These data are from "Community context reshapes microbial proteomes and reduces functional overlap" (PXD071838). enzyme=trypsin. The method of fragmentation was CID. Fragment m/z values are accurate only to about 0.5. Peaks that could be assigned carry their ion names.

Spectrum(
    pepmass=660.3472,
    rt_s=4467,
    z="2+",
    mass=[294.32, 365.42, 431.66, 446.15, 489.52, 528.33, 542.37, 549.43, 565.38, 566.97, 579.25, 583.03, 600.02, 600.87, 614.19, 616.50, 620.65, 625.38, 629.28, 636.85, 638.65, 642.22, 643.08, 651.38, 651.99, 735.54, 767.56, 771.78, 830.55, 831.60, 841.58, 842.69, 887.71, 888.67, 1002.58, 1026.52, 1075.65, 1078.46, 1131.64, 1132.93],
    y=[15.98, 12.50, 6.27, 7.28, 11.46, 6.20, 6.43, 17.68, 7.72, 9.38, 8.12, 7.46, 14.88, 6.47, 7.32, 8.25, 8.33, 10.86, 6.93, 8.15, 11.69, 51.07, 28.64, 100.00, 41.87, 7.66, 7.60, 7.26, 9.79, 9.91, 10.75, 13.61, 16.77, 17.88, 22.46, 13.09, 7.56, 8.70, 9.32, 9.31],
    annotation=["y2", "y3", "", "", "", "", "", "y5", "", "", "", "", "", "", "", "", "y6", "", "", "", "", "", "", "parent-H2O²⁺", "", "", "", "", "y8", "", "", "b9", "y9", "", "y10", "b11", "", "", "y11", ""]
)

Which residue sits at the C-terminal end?
Lysine, symbol K.

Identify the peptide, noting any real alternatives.
STEDGPLAALAFK (99%)

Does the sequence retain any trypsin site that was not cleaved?
None were missed.

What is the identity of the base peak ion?
The peak at m/z 651.38 is assigned to parent-H2O²⁺, which represents the whole peptide after loss of water.

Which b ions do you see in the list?
b9 and b11.

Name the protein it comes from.
Elongation factor G (fusA, A0A1M5ZRX4, Butyrivibrio fibrisolvens), residues 314 to 326.